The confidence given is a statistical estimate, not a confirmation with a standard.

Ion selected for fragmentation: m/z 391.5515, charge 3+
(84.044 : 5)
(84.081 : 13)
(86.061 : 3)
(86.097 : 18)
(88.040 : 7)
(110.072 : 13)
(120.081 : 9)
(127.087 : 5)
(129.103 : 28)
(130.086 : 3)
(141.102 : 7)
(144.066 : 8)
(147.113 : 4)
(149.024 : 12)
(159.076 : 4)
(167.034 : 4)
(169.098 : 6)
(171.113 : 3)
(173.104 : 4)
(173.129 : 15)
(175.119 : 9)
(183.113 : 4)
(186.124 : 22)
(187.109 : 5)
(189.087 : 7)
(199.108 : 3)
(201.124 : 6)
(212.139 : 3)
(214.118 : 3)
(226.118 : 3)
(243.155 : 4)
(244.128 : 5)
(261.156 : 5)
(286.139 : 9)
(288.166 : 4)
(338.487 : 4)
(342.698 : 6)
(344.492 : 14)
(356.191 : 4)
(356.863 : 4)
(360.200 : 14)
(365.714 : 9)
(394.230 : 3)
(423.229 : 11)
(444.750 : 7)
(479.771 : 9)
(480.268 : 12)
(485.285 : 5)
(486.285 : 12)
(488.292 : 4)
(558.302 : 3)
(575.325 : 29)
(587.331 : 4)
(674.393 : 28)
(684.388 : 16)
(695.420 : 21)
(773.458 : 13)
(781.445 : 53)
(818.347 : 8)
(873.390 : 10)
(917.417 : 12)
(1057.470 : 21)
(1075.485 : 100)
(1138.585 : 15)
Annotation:
175.119 → y1
360.200 → y3
488.292 → y4
575.325 → y5
288.166 → y5 2+
674.393 → y6
773.458 → y7
444.750 → y8 2+
480.268 → y9 2+
214.118 → b2
558.302 → y5-NH3
186.124 → a2
286.139 → int VAD
84.044 → Q-NH3 immonium
84.081 → K-NH3 immonium
88.040 → D immonium
Peptide matches:
* NVADVVSKGQR: 99%
Modifications: none
Chemical formula: C48H85N17O17
Monoisotopic mass: 1171.6309 Da
Mass error: +1.5 ppm
Protein match: ATP-dependent RNA helicase DHX8 (DHX8, Q14562)
Position in protein: 308-318
Organism: Homo sapiens
Observed mass: 1171.633 Da

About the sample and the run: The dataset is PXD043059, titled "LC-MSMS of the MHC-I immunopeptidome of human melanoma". Sampled organism(s): Homo sapiens. Sample details: extract: MHC class I immunoprecipitated peptides. These are peptides measured without any protease digest. Instrument used: orbitrap.